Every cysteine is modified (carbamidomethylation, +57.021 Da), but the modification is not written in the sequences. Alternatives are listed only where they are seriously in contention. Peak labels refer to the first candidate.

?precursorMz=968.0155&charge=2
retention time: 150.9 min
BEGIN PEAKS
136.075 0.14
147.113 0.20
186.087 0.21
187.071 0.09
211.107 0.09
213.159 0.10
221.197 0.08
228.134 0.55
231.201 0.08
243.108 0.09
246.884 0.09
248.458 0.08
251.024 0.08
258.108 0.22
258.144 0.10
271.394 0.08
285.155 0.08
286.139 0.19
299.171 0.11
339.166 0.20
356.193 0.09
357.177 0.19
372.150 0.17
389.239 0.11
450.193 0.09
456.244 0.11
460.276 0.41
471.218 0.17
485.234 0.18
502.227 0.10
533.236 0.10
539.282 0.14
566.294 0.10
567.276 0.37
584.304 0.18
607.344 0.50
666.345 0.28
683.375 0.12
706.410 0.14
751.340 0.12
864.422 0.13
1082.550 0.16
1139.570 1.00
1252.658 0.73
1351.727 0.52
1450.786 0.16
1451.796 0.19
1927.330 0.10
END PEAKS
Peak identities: y1 (147.11), int(NA) (186.09), int(GE) (187.07), b2-NH3 (211.11), int(VI) (213.16), b2 (228.13), int(NAG) (243.11), int(AGE) (258.11), y2-H2O (258.14), int(GEV) (286.14), b3 (299.17), b4-NH3 (339.17), b4 (356.19), int(AGEV) (357.18), int(NAGE) (372.15), y3 (389.24), y4 (460.28), b5 (485.23), b6-H2O (566.29), b6-NH3 (567.28), b6 (584.30), y5 (607.34), b7-NH3 (666.35), b7 (683.38), y6 (706.41), b12 (1082.55), y11 (1139.57), y12 (1252.66), y13 (1351.73), y14 (1450.79), y14 M+1 (1451.80)
Leading candidate: LNAGEVVIGDGGFVFALEK
Estimated confidence: 99%
Elemental formula: C89H139N21O27
Calculated monoisotopic mass: 1934.0149 Da
Mass error: +0.8 ppm
Explained intensity: 81%
Cleavages seen: 13 of 18
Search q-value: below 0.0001

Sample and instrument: This sample is of Dicentrarchus labrax origin. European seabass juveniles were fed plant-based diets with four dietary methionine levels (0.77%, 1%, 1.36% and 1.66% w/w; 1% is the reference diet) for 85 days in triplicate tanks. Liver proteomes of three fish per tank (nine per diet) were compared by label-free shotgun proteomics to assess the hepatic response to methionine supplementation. Sample conditions: material: liver; time: 85 days of feeding. Digested with trypsin. Instrument of acquisition: Q Exactive.